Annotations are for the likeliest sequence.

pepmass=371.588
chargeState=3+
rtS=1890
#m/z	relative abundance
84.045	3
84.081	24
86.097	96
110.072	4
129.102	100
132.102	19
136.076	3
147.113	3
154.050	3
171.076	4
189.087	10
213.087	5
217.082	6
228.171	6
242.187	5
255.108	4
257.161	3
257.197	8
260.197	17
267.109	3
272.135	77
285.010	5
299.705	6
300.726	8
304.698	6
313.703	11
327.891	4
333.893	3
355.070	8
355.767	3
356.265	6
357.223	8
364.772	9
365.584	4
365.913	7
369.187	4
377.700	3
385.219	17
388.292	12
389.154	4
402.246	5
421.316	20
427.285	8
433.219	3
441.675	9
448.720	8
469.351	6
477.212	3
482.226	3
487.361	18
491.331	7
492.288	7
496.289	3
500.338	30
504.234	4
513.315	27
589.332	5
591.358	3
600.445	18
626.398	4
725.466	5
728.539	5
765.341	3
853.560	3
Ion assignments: 132.102 [y1]; 260.197 [y2]; 388.292 [y3]; 487.361 [y4]; 600.445 [y5]; 300.726 [y5^2]; 728.539 [y6]; 364.772 [y6^2]; 421.316 [y7^2]; 272.135 [b2]; 385.219 [b3]; 513.315 [b4]; 257.161 [b4^2]; 626.398 [b5]; 313.703 [b5^2]; 725.466 [b6]; 853.560 [b7]; 427.285 [b7^2]; 491.331 [b8^2]; 242.187 [y2-H2O]; 469.351 [y4-H2O]; 255.108 [b2-NH3]; 496.289 [b4-NH3]; 304.698 [b5-H2O^2]; 357.223 [a3]; 365.584 [precursor-H2O^3]; 365.913 [precursor-NH3^3]; 228.171 [internal VK]; 257.197 [internal KK]; 356.265 [internal VKK]; 84.081 [K-NH3 immonium]; 86.097 [L/I immonium]
Peptide candidates:
1) RDIKIVKKL: high, 99%
Elemental formula: C51H97N15O12
Bond coverage: 7 of 8
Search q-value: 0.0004
Source protein: T-complex protein 1 subunit delta (CCT4, P50991)
Species: Homo sapiens
Precursor neutral mass: 1111.742 Da

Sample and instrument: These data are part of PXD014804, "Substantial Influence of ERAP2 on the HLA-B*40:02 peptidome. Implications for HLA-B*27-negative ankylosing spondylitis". This sample is of Homo sapiens origin. Sample conditions: strain: HMy2.C1R transfected with HLA-B*40:02; material: B lymphoblastoid cells; extract: HLA class I-bound peptides (W6/32 immunoaffinity, acid elution). The workflow contained no protease digestion step. Acquisition details: instrument Q Exactive, fragmentation HCD.